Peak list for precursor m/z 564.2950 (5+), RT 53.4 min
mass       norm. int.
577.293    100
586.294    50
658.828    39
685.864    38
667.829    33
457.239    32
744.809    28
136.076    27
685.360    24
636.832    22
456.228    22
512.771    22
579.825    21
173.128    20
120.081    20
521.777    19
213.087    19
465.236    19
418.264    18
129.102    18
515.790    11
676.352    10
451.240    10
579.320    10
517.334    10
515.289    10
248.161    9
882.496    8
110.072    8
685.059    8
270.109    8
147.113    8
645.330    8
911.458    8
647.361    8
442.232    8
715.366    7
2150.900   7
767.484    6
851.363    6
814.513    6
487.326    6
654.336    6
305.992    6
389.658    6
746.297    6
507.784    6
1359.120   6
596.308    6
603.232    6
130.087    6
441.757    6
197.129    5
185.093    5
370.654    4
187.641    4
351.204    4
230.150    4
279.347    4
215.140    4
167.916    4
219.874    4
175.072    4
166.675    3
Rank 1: ELQLHGNHLEYIPDGAFDHLVGLTK picked at isotope +1
Est. probability: 0.90
Modified residues: none
Theoretical neutral mass: 2815.4293 Da
Intensity explained: 77%
Protein match: Leucine-rich repeat-containing protein 15 (LRRC15, Q8TF66)
Protein positions: 153-177
Taxon: Homo sapiens
Precursor neutral mass: 2816.439 Da (M+1 peak)
Fragment annotation: 110.072 = H immonium, 120.081 = F immonium, 129.102 = y1-H2O+, 130.087 = y1-NH3+, 136.076 = Y immonium, 147.113 = y1+, 185.093 = int PD-CO, 213.087 = int PD, 215.140 = a2+, 230.150 = y2-H2O+, 248.161 = y2+, 270.109 = int PDG, 418.264 = y4+, 441.757 = y8++, 456.228 = b8-H2O++, 457.239 = y13+++, 465.236 = b8++, 512.771 = b9-H2O++, 515.289 = y9++, 515.790 = y9++ 13C, 517.334 = y5+, 521.777 = b9++, 577.293 = b10-H2O++, 579.320 = y11++, 579.825 = y11++ 13C, 586.294 = b10++, 636.832 = y12++, 658.828 = b11-H2O++, 667.829 = b11++, 676.352 = y13-H2O++, 685.360 = y13++, 685.864 = y13++ 13C, 715.366 = b12-H2O++, 767.484 = y7+, 882.496 = y8+, 911.458 = b8-H2O+

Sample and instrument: The biological material was derived from Homo sapiens. Digest: trypsin. Fragmented by HCD.